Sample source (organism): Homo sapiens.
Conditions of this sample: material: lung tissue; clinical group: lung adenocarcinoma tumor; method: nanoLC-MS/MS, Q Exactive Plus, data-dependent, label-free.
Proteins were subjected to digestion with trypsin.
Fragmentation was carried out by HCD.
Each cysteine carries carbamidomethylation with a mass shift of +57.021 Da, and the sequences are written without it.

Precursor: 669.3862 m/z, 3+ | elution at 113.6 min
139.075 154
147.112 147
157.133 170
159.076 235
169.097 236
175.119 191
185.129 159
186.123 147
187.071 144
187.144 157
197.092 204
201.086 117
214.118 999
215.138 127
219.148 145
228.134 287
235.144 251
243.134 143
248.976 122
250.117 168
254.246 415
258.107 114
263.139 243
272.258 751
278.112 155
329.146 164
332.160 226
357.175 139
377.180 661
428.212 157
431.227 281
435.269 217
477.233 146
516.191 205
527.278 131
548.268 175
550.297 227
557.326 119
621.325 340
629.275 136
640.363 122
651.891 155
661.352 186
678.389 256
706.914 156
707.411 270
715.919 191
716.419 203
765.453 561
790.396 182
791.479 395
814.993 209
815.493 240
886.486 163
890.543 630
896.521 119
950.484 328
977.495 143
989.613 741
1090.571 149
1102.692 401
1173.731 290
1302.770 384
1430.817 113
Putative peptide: VNYVVQEAIVVIKDIFR via the M+1 peak
Confidence: fairly high
Could also be: none
PTMs: none | Source protein: AP-1 complex subunit beta-1 (AP1B1, Q10567) | Protein positions: 403-419 | Protein's organism: Homo sapiens
Peaks accounted for: internal AI-CO 157.133 | y1 175.119 | internal AI 185.129 | a2 186.123 | b2-NH3 197.092 | internal EA 201.086 | b2 214.118 | internal VQ 228.134 | internal YV-CO 235.144 | internal NY-CO 250.117 | internal QE 258.107 | internal YV 263.139 | internal NY 278.112 | internal QEA 329.146 | internal VQE 357.175 | b3 377.180 | internal VQEA 428.212 | y3 435.269 | y4 550.297 | y11^2 651.891 | y5 678.389 | y12-H2O^2 706.914 | y12-NH3^2 707.411 | y12^2 715.919 | y12^2 isotope 716.419 | y13^2 765.453 | y6 791.479 | y14^2 814.993 | y14^2 isotope 815.493 | y7 890.543 | y15^2 896.521 | y8 989.613 | y9 1102.692 | y10 1173.731 | y11 1302.770 | y12 1430.817